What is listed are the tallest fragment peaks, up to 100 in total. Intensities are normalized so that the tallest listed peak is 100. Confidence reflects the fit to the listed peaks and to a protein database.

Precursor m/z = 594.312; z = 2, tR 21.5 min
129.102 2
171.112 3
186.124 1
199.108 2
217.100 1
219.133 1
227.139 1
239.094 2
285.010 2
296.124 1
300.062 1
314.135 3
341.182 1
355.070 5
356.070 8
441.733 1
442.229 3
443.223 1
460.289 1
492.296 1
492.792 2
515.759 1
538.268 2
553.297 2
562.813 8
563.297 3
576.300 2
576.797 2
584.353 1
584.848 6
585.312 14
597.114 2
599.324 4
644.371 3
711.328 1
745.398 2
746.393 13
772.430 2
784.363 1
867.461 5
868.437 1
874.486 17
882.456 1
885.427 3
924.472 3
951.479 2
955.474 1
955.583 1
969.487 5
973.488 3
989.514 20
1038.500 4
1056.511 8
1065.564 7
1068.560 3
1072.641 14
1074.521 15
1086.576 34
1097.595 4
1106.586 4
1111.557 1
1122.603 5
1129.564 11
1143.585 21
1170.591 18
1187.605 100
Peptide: TPDKFRHSSL (99%)
Modifications: none; Calculated mass: 1186.6095 Da; Matched intensity: 30%; Protein's organism: Homo sapiens
Interpreted peaks:
- 171.112: a2
- 199.108: b2
- 219.133: y2
- 296.124: b3-18
- 314.135: b3
- 341.182: internal-PDK
- 441.733: b7^2
- 442.229: b4
- 443.223: y4
- 599.324: y5
- 745.398: b6
- 746.393: y6
- 874.486: y7
- 882.456: b7
- 951.479: b8-18
- 969.487: b8
- 989.514: y8
- 1038.500: b9-18
- 1056.511: b9
- 1068.560: y9-18
- 1086.576: y9

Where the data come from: Organism: Homo sapiens. Recorded for this sample: strain: C1R.B*07:02; material: B-lymphoblastoid cells; genotype: transfected with HLA-B*07:02; treatment: uninfected; extract: HLA class I peptides immunopurified with W6/32 antibody; fraction: pool 1. Enzyme field: none; sample not digested. Which instrument? Q Exactive.